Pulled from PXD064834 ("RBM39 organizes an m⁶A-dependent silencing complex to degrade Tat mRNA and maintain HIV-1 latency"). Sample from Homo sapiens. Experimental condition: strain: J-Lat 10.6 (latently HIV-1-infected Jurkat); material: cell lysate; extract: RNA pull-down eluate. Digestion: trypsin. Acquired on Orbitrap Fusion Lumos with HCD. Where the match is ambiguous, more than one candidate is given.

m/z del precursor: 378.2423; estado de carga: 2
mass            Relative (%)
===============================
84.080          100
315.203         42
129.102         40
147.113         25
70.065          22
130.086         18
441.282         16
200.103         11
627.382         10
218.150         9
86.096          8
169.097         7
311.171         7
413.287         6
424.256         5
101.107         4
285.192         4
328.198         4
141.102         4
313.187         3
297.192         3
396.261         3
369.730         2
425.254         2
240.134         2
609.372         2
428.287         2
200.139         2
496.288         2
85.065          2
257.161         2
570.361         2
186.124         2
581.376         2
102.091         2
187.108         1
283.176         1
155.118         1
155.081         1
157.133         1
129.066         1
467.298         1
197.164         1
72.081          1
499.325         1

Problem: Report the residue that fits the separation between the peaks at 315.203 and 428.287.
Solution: Delta = 113.084; match: leucine or isoleucine (L/I) (residue mass 113.084).

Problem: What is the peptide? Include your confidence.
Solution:
  KGAAIPAK (prob. 99%)

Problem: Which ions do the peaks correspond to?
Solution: 70.065 immonium P; 84.080 immonium K-NH3; 86.096 immonium L/I; 101.107 a1; 129.066 internal GA; 129.102 y1-H2O; 130.086 y1-NH3; 147.113 y1; 169.097 b2-NH3; 186.124 b2; 200.103 internal GAA; 200.139 y2-H2O; 218.150 y2; 240.134 b3-NH3; 257.161 b3; 297.192 y3-H2O; 311.171 b4-NH3; 313.187 internal GAAI; 315.203 y3; 328.198 b4; 369.730 precursor-NH3++; 413.287 a5; 424.256 b5-NH3; 428.287 y4; 441.282 b5; 499.325 y5; 570.361 y6; 581.376 a7; 609.372 b7; 627.382 y7

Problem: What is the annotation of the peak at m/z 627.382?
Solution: m/z 627.382: y7, the last 7 residues (GAAIPAK), charge 1+.